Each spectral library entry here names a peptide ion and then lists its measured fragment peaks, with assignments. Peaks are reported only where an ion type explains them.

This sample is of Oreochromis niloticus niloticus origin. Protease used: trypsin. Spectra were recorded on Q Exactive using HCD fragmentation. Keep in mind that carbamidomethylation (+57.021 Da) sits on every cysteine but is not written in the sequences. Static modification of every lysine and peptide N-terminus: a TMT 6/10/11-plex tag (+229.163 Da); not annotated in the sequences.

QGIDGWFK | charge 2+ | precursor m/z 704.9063
120.081 → 13 (imm(F))
159.092 → 6 (imm(W))
230.171 → 100 (cleaved tag)
330.235 → 15 (a1)
358.228 → 21 (b1)
376.276 → 84 (y1)
415.252 → 15 (b2)
500.341 → 9 (a3)
523.345 → 19 (y2)
528.335 → 10 (b3)
643.363 → 42 (b4)
700.385 → 8 (b5)
766.447 → 36 (y4)
858.469 → 10 (a6)
881.473 → 11 (y5)
886.463 → 8 (b6)
1051.578 → 13 (y7)
Probability correct: 99%